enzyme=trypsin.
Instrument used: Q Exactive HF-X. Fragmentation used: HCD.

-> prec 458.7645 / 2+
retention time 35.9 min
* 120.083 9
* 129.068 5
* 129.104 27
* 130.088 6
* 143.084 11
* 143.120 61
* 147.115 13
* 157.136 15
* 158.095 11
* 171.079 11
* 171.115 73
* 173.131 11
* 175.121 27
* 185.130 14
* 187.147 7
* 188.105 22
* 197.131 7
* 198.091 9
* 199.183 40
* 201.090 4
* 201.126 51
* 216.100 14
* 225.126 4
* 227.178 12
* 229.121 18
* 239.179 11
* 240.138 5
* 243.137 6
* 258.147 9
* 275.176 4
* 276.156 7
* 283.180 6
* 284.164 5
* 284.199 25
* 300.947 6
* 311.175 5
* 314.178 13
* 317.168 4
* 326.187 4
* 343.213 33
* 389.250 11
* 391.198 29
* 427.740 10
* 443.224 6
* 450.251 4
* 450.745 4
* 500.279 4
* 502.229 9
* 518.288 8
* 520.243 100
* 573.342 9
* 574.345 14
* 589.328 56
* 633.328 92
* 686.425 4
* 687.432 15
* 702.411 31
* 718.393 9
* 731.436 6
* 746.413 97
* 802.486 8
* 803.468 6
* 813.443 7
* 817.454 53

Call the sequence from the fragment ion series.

The precursor's neutral mass is 915.514 Da, given m/z 458.7645 and charge 2+.

Series: y; read from: C-terminus; start: water plus a proton (19.018):
y1 175.121: +156.103 = R
y3 391.198: +216.077 = possibly C + L/I, or D + T, or E + S (order not shown)
y4 520.243: +129.045 = E
y5 633.328: +113.085 = L/I
y6 746.413: +113.085 = L/I
y7 817.454: +71.041 = A
Spacing between the final y ion and MH+: 99.07 = V

The b series goes from the N-terminus, and its starting value is a proton (1.007):
b2 171.115: +170.108 = possibly A + V, or G + L/I (order not shown)
b3 284.199: +113.084 = L/I

That gives VALLE{216.077}R; these steps do not settle the rest. L is written for L/I.

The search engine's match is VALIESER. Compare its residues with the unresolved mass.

216.077: SE, 216.075 by calculation
Total: 915.503 Da calculated, 915.514 Da from the precursor.

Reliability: confident
Fragment ions:
mz,ion
143.12,a2
157.14,internal AL-CO
158.10,y1-NH3
171.12,b2
175.12,y1
185.13,internal AL
199.18,internal LI-CO
225.13,internal IE-H2O
227.18,internal LI
243.14,internal IE
284.20,b3
317.17,y5++
391.20,y3
450.25,p-NH3++
502.23,y4-H2O
520.24,y4
633.33,y5
746.41,y6
817.45,y7